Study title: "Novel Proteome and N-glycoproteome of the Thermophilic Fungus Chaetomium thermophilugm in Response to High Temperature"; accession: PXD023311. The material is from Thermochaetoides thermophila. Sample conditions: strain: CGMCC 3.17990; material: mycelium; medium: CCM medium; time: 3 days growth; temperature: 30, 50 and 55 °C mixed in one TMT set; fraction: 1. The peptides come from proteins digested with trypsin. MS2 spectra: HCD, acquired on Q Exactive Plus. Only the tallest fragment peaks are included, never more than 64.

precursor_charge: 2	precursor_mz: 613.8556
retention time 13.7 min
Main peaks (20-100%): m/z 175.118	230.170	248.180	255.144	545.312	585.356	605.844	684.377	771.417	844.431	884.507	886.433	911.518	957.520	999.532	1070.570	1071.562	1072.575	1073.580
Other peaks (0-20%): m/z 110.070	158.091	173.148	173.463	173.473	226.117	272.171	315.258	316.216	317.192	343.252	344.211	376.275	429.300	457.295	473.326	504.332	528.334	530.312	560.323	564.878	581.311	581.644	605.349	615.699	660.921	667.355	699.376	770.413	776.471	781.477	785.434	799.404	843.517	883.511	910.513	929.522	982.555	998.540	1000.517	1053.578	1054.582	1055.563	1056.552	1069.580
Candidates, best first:
1. (tmt)-NIAGPVEAAR 99%
Mods: a TMT 6/10/11-plex tag on the N-terminus; Calculated mass: 1225.6982 Da; Source protein: DUF2423 domain-containing protein (CTHT_0070290, G0SHK0); Position in protein: 20-29; Protein's organism: Chaetomium thermophilum; Precursor neutral mass: 1225.697 Da; Residues the ladder does not order: none
Marked peaks:
| m/z | ion |
|---|---|
| 158.091 | y1-NH3 |
| 175.118 | y1 |
| 230.170 | intact tag |
| 316.216 | a1 |
| 317.192 | y3 |
| 344.211 | b1 |
| 429.300 | a2 |
| 457.295 | b2 |
| 528.334 | b3 |
| 545.312 | y5 |
| 585.356 | b4 |
| 605.349 | precursor-NH3^2 |
| 699.376 | y7 |
| 770.413 | y8 |
| 781.477 | b6 |
| 883.511 | y9 |
| 910.513 | b7 |